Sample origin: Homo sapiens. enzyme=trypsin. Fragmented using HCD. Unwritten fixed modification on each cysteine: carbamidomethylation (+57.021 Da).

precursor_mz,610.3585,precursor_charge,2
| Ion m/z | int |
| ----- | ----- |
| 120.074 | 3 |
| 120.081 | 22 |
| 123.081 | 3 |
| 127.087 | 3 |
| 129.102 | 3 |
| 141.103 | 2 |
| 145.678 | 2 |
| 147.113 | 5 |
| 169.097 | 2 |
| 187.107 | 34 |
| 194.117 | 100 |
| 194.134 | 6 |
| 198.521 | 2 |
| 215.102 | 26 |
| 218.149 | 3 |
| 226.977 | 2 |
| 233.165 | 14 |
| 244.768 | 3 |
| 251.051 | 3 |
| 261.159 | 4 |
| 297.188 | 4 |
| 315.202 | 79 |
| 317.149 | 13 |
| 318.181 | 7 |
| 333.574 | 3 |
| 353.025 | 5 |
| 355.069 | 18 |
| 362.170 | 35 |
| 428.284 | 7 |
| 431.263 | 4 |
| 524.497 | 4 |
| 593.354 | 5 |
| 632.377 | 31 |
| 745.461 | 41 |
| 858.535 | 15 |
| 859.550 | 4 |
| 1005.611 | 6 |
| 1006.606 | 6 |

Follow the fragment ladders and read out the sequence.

Neutral precursor mass: 1218.702 Da, from m/z 610.3585 at charge 2+.

y series (read from the C-terminus; start 19.018, water plus a proton):
y1 147.113: +128.095 = K
y2 218.149: +71.036 = A
y3 315.202: +97.053 = P
y4 428.284: +113.082 = L/I
y6 632.377: +204.093 = a gap consistent with F + G
y7 745.461: +113.084 = L/I
y8 858.535: +113.074 = L/I
y9 1005.611: +147.076 = F
MH+ minus the last y ion: 214.10 = a gap consistent with D + V

b ladder, read from the N-terminal end, beginning with a proton (1.007):
b2 215.102: +214.095 = a gap consistent with D + V
b3 362.170: +147.068 = F

These steps get as far as <214.095>FLL<204.093>LPAK, leaving the gaps open. I and L are not distinguished.

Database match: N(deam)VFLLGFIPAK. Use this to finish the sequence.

214.095: N(deam)V, 214.095 by calculation
204.093: GF, 204.090 by calculation
Its calculated mass is 1218.701 Da, and the precursor gives 1218.702.

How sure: almost certain
Marked peaks:
m/z 120.081: imm. F
m/z 129.102: y1-H2O
m/z 141.103: int. PA-CO
m/z 147.113: y1
m/z 169.097: int. PA
m/z 187.107: a2
m/z 215.102: b2
m/z 218.149: y2
m/z 233.165: int. FL-CO
m/z 261.159: int. FL
m/z 315.202: y3
m/z 318.181: int. LGF
m/z 362.170: b3
m/z 428.284: y4
m/z 431.263: int. FLLG
m/z 632.377: y6
m/z 745.461: y7
m/z 858.535: y8
m/z 1005.611: y9
m/z 1006.606: y9 isotope